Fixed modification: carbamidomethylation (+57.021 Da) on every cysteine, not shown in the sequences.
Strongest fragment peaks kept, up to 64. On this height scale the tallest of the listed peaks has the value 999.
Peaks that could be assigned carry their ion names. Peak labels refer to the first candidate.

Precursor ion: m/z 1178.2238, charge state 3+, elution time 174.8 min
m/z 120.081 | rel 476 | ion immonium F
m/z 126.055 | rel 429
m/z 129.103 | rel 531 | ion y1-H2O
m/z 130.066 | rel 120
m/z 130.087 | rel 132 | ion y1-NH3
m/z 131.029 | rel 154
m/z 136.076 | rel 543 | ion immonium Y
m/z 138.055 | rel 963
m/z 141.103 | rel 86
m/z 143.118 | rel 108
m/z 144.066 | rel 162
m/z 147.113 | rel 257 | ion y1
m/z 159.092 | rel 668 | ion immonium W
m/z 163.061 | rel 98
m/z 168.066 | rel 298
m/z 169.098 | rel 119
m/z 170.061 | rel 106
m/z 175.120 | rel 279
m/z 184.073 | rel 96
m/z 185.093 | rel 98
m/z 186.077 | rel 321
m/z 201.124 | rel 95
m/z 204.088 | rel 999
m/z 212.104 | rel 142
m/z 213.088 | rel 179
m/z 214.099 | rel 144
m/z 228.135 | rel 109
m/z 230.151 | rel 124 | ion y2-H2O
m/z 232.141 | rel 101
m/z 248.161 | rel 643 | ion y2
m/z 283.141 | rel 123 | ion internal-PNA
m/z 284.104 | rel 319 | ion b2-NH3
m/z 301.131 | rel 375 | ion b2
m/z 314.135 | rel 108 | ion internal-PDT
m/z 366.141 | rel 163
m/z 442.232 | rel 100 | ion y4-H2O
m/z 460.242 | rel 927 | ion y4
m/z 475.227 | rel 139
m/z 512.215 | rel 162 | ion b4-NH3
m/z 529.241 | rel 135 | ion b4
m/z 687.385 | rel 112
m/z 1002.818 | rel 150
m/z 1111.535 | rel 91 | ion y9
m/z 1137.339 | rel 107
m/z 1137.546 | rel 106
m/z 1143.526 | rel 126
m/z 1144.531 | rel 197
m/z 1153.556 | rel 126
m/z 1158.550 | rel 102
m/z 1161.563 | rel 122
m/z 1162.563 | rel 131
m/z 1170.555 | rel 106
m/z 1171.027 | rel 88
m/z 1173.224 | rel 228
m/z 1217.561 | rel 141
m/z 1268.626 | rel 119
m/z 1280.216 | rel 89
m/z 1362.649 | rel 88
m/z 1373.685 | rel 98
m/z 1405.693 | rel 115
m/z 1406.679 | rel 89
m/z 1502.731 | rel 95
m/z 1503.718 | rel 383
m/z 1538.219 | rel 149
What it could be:
* WNLDPNASYVHICTNETIHGVEFDFIPDTK [60%]
Precursor neutral mass: 3531.650 Da

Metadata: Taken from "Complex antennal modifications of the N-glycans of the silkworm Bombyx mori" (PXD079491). The sample comes from Bombyx mori. Experimental condition: extract: HILIC glycopeptide enrichment, trypsin in-solution digest. The proteins were cleaved with trypsin. Measured on Q Exactive HF (HCD).